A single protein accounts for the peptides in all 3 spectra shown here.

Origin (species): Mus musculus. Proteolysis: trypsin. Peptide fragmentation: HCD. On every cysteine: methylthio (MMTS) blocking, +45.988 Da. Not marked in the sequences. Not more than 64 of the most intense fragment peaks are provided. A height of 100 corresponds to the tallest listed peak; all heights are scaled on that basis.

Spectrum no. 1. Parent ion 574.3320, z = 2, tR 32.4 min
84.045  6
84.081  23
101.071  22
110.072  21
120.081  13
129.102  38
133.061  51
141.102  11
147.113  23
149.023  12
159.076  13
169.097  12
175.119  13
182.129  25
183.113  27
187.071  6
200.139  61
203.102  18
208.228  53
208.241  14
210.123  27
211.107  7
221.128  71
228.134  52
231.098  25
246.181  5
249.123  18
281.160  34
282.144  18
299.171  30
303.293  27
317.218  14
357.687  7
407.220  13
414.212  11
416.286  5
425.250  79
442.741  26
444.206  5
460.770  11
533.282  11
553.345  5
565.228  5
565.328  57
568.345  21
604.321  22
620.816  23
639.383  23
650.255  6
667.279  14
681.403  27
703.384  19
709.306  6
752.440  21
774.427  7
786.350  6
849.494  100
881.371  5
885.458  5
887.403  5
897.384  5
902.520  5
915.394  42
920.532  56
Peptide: QVAPAGAHVAVK
Certainty: firm
Assigned peaks:
y1	147.11
y2	246.18
y3	317.22
y4	416.29
y5	553.35
y7	681.40
y8	752.44
y9	849.49
y9(2+)	425.25
y10	920.53
y10(2+)	460.77
b2	228.13
b3	299.17
y1-18	129.10
b2-18	210.12
b2-17	211.11
b3-18	281.16
b3-17	282.14
b8-18(2+)	357.69
b9-18(2+)	407.22
b10-17	885.46
b10-18(2+)	442.74
a1	101.07
a2	200.14
prec-18(2+)	565.33
AP-28 internal	141.10
AP internal	169.10
PAGAHV internal	533.28
imm(Q-17)	84.05
imm(K-17)	84.08
imm(H)	110.07

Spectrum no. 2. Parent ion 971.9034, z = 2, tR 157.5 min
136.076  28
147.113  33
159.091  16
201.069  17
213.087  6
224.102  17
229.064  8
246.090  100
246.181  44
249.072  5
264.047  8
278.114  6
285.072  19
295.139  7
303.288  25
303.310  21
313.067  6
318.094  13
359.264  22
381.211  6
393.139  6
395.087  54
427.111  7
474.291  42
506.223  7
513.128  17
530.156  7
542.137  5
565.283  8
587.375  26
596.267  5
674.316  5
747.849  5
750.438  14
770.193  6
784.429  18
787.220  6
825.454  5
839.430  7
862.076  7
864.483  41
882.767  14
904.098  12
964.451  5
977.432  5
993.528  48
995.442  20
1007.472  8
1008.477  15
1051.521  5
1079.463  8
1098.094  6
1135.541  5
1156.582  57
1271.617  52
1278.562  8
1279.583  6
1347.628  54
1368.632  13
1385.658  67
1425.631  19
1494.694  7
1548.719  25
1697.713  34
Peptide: MNCYNDYENYIDIVK
Certainty: firm
Assigned peaks:
y1	147.11
y2	246.18
y3	359.26
y4	474.29
y5	587.38
y6	750.44
y7	864.48
y8	993.53
y9	1156.58
y10	1271.62
y11	1385.66
y12	1548.72
y13	1697.71
b2	246.09
b3	395.09
b6	787.22
y11-17	1368.63
b2-17	229.06
b6-17	770.19
NC internal	264.05
YN internal	278.11
CY-28 internal	285.07
CY internal	313.07
YND internal	393.14
NCY internal	427.11
NYID internal	506.22
CYND internal	542.14
imm(Y)	136.08

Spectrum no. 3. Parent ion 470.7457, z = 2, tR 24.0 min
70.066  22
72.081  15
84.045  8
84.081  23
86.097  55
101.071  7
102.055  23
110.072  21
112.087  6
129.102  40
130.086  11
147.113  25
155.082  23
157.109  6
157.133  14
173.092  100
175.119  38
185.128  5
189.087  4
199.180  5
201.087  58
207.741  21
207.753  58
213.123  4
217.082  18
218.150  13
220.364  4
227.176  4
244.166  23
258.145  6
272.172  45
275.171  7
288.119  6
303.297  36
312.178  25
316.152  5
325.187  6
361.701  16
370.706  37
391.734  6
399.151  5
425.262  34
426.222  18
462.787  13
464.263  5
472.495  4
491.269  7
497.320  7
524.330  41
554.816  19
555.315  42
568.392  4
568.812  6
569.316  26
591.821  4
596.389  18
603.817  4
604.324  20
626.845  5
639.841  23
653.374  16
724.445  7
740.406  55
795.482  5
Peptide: AESEVLHR
Certainty: firm
Assigned peaks:
y1	175.12
y2	312.18
y3	425.26
y4	524.33
y5	653.37
y6	740.41
y6(2+)	370.71
b2	201.09
b3	288.12
y1-18	157.11
y6-18(2+)	361.70
y7-18(2+)	426.22
b4-18	399.15
a2	173.09
ES-28 internal	189.09
ES internal	217.08
SEV internal	316.15
imm(V)	72.08
imm(E-18)	84.05
imm(L/I)	86.10
imm(E)	102.06
imm(H)	110.07
imm(R-17)	112.09

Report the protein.
Polynucleotide 5'-hydroxyl-kinase NOL9 (Nol9, Q3TZX8).

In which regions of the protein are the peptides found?
AESEVLHR (2-9), QVAPAGAHVAVK (64-75), MNCYNDYENYIDIVK (393-407).

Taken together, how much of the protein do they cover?
In residues: 35 of 714, or 5%.